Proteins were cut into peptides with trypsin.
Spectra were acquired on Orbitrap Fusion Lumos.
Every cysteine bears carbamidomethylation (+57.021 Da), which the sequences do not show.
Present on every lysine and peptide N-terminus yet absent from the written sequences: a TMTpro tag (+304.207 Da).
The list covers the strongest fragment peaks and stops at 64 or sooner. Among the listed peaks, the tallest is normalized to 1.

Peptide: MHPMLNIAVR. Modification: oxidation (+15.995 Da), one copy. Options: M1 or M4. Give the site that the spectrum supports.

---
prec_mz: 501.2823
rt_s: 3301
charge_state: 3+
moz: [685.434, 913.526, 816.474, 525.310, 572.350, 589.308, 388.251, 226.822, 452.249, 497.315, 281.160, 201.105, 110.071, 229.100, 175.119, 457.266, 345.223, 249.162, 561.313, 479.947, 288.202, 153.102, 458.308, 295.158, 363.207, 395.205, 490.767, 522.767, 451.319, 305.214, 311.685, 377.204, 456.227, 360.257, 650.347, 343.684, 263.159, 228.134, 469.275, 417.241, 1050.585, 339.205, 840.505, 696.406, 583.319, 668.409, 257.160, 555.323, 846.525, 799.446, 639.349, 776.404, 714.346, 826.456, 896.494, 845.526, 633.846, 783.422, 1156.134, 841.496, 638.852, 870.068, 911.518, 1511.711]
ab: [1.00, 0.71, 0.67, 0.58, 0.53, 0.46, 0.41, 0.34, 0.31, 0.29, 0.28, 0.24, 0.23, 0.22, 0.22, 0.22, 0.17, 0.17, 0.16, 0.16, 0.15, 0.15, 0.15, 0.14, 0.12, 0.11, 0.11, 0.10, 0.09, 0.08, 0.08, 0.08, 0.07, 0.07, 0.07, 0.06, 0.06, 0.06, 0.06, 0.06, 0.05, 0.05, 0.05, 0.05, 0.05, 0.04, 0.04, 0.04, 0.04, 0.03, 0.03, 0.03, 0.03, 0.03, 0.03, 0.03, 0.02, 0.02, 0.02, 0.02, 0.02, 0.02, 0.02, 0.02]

When tested against b2 at 589.308, y7 at 816.474 and y8 at 913.526, the placement at M1 holds and the placement at M4 does not. M1 carries the modification: M[+15.9949]HPMLNIAVR.

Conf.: high
Assigned peaks:
  685.434 y6
  913.526 y8
  816.474 y7
  525.310 b2-CH4SO
  572.350 y5
  589.308 b2
  452.249 b1
  201.105 internal PM-CO
  110.071 H immonium
  229.100 internal PM
  175.119 y1
  457.266 y8²⁺
  345.223 y3
  561.313 a2
  479.947 parent-CH4SO³⁺
  458.308 y4
  295.158 b2²⁺
  522.767 b6²⁺
  305.214 cleaved tag
  456.227 internal PMLN
  343.684 b3²⁺
  228.134 internal LN
  1050.585 y9
  668.409 y6-NH3
  257.160 y2-NH3
  555.323 y5-NH3
  799.446 y7-NH3
  896.494 y8-NH3